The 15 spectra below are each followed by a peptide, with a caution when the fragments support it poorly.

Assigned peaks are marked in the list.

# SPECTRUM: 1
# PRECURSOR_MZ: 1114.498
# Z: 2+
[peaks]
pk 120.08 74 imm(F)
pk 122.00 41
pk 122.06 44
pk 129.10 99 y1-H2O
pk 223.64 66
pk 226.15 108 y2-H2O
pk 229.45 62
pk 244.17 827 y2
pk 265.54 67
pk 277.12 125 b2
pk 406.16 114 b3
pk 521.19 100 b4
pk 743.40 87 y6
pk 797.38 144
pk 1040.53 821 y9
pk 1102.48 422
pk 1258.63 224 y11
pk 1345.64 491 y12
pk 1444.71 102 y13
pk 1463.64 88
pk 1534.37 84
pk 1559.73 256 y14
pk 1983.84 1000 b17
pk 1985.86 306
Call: FEEDFDVSSMPAELRDDPK via the M+1 peak (almost certain)
Formula: C96H143N23O36S; Backbone bonds with an ion: 10 of 18; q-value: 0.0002; From protein: Trimethylguanosine synthase (LOC113497567, A0A7E5VXW6)

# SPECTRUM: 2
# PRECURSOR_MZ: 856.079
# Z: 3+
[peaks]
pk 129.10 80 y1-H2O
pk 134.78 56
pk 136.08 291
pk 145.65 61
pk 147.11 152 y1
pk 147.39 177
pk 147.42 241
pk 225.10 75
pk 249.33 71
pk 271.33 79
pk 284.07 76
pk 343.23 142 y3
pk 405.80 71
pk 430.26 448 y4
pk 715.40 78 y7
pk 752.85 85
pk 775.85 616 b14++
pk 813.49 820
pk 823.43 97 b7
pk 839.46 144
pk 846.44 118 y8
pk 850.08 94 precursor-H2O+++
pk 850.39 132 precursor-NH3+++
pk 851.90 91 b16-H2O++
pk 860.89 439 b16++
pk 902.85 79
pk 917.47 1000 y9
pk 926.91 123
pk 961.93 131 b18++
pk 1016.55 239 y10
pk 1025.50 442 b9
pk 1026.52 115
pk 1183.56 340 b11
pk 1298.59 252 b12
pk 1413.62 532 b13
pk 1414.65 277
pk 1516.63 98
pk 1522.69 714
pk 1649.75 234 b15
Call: RPLNEVNSN(+0.98)GTDDHVAMAVDSPVK (highly likely)
Formula: C106H172N32O40S; Backbone bonds with an ion: 13 of 23; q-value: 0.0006; From protein: polo kinase (LOC113492842, A0A7E5VDH5)

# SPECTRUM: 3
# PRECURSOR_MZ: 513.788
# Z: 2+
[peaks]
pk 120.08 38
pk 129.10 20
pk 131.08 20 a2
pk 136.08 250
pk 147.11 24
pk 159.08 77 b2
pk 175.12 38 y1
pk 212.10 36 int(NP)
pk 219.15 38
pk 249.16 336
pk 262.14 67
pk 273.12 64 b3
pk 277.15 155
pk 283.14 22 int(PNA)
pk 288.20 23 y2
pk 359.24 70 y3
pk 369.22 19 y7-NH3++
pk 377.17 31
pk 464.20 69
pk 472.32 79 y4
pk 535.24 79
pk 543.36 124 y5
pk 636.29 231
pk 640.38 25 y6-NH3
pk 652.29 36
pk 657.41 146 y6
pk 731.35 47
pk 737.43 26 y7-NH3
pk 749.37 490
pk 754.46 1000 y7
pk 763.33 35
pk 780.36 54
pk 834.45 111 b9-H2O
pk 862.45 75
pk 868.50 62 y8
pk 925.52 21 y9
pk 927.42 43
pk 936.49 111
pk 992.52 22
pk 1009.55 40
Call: TGNPNALALR (almost certain)
Formula: C43H75N15O14; Backbone bonds with an ion: 9 of 9; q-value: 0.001

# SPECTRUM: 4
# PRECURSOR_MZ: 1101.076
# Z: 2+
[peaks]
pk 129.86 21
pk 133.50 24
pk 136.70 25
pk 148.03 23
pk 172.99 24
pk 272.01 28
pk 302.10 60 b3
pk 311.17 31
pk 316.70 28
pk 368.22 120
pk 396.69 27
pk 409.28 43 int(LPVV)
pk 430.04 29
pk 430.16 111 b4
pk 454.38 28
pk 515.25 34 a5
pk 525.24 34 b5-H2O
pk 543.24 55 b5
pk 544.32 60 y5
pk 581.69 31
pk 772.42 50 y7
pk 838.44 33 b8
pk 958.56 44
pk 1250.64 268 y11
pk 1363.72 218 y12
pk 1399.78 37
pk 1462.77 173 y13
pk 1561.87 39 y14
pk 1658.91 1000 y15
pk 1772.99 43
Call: N(+0.98)GEQLPVVLYESVIDVVNGR (highly likely)
Formula: C97H157N25O33; Backbone bonds with an ion: 9 of 19; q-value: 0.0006; From protein: COP9 signalosome complex subunit 6 (LOC113492760, A0A7E5VD89)

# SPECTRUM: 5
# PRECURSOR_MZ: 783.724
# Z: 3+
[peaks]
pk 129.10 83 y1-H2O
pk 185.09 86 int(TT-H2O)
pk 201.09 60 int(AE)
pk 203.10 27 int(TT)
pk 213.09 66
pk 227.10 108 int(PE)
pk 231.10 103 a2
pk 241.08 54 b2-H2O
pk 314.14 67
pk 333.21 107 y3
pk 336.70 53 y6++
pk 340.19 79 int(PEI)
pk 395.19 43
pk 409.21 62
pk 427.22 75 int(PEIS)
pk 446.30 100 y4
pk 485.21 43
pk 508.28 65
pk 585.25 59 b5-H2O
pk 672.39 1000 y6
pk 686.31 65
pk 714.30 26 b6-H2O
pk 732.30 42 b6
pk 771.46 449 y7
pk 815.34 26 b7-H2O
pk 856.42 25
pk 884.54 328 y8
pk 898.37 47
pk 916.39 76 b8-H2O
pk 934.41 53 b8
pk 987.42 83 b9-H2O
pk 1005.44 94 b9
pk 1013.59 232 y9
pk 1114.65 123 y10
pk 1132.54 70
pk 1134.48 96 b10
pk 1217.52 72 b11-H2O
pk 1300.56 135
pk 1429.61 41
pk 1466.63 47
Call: EESKEETTAETTEIVPEISVK (almost certain)
Formula: C99H165N23O42; Backbone bonds with an ion: 11 of 20; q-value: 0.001; From protein: Uncharacterized protein LOC113497167 isoform X2 (LOC113497167, A0A7E5VVM4)

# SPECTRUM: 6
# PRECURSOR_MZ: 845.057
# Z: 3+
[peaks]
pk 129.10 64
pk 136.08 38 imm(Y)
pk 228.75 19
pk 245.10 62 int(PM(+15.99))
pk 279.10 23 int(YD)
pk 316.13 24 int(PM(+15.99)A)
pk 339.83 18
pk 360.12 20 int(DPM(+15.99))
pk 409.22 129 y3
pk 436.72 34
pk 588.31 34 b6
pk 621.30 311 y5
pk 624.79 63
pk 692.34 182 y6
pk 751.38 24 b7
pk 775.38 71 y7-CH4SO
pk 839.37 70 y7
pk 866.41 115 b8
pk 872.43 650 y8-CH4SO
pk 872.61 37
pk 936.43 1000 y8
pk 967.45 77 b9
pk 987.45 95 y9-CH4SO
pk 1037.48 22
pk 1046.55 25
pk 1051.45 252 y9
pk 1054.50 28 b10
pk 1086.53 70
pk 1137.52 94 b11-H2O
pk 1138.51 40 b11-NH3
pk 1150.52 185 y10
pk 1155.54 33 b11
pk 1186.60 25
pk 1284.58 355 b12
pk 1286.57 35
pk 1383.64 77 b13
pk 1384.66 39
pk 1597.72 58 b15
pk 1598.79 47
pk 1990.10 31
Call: KPASGFYDTSTEVVDPM(+15.99)APDFSR (about even); or KPSAGFYDTSTEVVDPM(+15.99)APDFSR (about even)
The fragments do not clearly separate these candidates.

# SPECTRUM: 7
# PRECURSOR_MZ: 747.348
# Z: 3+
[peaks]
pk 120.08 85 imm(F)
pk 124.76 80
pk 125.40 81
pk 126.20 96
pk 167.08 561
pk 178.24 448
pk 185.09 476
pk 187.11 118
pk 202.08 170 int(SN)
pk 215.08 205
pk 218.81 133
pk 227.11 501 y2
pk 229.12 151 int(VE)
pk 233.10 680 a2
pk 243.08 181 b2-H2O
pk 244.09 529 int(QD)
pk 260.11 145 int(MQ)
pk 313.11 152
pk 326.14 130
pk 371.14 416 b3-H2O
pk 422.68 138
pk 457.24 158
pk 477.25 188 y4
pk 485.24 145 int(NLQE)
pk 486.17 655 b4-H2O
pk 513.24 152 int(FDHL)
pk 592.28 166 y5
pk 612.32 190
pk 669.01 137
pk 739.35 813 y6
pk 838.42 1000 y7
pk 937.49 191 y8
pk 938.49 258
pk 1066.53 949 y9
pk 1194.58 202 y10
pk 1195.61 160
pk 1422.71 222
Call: EMQDVESNLQEVVFDHLHA (highly likely)
Formula: C96H146N26O34S; Backbone bonds with an ion: 8 of 18; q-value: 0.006

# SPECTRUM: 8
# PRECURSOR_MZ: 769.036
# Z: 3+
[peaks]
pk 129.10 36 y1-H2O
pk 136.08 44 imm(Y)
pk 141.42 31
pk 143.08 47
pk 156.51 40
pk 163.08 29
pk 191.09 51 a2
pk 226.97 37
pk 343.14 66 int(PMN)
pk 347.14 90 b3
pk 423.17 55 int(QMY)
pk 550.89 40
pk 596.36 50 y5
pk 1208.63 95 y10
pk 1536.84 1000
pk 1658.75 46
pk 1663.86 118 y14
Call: SMQMYPMNIENQQLHQAIK via the M+1 peak (about even)

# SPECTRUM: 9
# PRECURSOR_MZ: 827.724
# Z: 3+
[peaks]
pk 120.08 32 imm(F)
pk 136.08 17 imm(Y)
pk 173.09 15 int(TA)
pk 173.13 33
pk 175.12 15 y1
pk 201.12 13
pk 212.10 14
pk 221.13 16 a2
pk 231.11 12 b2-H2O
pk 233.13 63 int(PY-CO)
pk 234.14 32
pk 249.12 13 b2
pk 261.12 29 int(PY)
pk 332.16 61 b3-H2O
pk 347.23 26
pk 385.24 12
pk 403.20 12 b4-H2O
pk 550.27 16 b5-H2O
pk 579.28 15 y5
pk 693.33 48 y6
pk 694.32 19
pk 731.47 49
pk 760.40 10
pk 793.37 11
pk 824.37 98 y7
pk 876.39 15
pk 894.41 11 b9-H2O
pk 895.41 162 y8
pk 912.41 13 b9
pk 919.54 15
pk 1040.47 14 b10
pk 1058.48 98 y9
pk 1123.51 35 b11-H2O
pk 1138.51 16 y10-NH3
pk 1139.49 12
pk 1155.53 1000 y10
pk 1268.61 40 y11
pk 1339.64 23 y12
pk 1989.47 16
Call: FTTAFGDTAQTAIPYAMNGEFAR via the M+1 peak (almost certain)
Formula: C111H162N28O35S; Backbone bonds with an ion: 12 of 22; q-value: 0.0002

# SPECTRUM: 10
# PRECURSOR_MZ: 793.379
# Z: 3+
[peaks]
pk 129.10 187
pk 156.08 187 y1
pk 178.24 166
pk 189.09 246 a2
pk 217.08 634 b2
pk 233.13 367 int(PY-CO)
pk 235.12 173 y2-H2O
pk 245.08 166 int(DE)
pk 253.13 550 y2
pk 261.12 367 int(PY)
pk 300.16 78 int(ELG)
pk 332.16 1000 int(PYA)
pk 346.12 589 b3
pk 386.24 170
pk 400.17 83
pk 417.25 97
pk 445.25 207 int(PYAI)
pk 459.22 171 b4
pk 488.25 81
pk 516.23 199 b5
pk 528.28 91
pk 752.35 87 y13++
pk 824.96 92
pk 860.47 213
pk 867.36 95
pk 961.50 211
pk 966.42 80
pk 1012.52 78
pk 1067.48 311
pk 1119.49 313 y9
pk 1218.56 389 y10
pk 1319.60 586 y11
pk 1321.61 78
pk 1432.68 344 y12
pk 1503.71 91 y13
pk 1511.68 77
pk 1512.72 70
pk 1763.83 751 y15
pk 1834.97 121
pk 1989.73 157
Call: TDELGVPYAITVDFDTMKEPH (almost certain)
Formula: C106H160N24O36S; Backbone bonds with an ion: 12 of 20; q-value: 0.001; From protein: Glycine--tRNA ligase (LOC113494610, A0A7E5VKI3)

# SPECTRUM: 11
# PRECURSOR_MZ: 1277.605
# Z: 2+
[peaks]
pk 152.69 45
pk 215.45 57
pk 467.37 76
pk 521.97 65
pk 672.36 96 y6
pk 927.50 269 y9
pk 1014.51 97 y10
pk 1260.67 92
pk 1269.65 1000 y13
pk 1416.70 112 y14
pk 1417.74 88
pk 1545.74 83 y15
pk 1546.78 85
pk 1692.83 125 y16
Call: AGSFGGGGGGGVFEFPSASPSAPAELSR via the M+1 peak (highly likely)
Formula: C112H165N31O38; Backbone bonds with an ion: 7 of 27; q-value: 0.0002; From protein: E3 ubiquitin-protein ligase UNKL isoform X1 (LOC113492193, A0A7E5VAM7)

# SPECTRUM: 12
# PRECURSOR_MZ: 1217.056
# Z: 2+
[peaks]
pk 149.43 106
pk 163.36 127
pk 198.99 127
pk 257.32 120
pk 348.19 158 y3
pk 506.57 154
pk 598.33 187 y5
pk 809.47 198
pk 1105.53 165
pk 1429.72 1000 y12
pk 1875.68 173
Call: NSDTNINEDPLDVFMEHISNK via the M+1 peak (about even)

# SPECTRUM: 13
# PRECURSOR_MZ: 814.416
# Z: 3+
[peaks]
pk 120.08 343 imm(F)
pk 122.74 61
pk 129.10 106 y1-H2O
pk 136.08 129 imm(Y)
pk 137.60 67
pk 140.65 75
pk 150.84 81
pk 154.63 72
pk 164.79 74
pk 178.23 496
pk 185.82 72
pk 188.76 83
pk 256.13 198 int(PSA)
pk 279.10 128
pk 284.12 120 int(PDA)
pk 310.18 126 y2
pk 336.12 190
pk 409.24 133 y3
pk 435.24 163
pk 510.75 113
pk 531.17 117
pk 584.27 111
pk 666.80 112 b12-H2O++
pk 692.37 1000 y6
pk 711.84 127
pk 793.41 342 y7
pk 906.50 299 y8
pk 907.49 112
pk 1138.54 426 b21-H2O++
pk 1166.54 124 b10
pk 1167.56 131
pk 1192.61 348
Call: FPDAVHHTNFPSAILTPGEVYK via the M+1 peak (highly likely)
Formula: C114H166N28O32; Backbone bonds with an ion: 6 of 21; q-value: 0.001; From protein: Aldose 1-epimerase (LOC113500021, A0A7E5W734)

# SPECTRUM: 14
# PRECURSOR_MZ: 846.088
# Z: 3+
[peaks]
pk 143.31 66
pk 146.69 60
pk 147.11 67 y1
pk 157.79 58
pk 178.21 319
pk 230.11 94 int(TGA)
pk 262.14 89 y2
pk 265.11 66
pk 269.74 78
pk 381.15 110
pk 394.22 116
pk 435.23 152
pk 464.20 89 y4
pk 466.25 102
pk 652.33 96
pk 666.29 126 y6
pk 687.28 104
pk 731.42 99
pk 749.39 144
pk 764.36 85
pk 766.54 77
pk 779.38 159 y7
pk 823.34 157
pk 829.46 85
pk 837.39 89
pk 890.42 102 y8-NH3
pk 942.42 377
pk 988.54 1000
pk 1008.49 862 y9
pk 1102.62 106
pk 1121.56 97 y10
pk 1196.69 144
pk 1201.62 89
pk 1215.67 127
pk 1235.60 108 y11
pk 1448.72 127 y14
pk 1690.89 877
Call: LGTGATSGAGNVTGGVNITQLTTSDDK via the M+1 peak (highly likely)
Formula: C103H175N31O43; Backbone bonds with an ion: 9 of 26; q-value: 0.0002; From protein: Zinc finger protein 226-like (LOC113492537, A0A7E5VC02)

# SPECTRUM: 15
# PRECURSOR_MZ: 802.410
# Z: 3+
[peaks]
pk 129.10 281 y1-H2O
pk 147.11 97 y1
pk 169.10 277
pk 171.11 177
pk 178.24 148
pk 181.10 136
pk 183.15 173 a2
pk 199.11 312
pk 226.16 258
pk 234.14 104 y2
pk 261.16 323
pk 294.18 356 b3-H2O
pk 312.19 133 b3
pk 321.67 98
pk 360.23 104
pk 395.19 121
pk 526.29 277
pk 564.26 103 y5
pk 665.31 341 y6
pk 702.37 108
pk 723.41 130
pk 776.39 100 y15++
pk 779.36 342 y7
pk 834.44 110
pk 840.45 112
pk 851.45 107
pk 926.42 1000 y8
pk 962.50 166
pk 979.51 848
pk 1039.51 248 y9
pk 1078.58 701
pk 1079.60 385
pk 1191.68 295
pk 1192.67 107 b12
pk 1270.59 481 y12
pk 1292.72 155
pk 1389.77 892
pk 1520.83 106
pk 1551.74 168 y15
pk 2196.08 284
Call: LPTTDTPKPAIGSSIFNTSQN(+0.98)SK (highly likely); or LPTTDTPKPAIGSSIFNTSQ(+0.98)NSK (less likely)
These differ only in where the modification sits.
Formula: C104H169N27O38; Backbone bonds with an ion: 11 of 22; From protein: Nuclear pore complex protein Nup50-like (LOC113507998, A0A7E5X0P3)

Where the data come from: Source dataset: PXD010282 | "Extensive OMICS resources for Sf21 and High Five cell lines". The study's record names Spodoptera frugiperda and Trichoplusia ni. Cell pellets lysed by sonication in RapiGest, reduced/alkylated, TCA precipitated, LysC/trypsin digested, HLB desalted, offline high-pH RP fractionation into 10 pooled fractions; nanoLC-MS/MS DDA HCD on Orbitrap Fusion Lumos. Peptides were generated by digestion with trypsin. Where isotope peaks gave a fragment's charge, it was converted to its singly charged m/z.